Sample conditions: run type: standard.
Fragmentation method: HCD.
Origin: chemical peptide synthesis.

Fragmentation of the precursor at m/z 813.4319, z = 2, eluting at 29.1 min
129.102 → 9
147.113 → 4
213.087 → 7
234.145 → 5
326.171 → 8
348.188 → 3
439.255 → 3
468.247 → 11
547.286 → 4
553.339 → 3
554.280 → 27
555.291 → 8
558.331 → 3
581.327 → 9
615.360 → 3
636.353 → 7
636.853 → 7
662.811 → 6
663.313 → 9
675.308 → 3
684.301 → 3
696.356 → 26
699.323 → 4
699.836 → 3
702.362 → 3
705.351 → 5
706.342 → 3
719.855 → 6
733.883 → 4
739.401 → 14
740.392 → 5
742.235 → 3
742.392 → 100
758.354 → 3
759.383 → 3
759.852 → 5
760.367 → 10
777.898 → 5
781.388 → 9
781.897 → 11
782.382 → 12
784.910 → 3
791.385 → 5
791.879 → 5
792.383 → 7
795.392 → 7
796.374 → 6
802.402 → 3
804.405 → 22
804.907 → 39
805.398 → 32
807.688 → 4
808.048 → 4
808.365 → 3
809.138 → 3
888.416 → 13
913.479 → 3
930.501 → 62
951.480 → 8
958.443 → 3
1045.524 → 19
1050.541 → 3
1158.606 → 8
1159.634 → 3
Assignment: AAPDLLDPKSAAQNSK
Estimated probability: 0.99
Elemental formula: C69H116N20O25 | Monoisotopic mass: 1624.8420 Da | Explained intensity: 59% | Neutral mass: 1624.849 Da
Matched peaks: 742.392 is y14^2; 930.501 is y9; 804.907 is precursor-NH3^2; 554.280 is int. PDLLD; 696.356 is b7; 1045.524 is y10; 468.247 is b5; 581.327 is b6; 129.102 is y1-H2O; 326.171 is int. PDL; 1158.606 is y11; 636.853 is y12^2 13C; 636.353 is y12^2; 213.087 is int. PD; 777.898 is y15^2; 234.145 is y2; 705.351 is y7; 733.883 is y14-NH3^2; 147.113 is y1; 547.286 is y5; 913.479 is y9-NH3; 348.188 is y3; 553.339 is a6; 439.255 is int. PDLL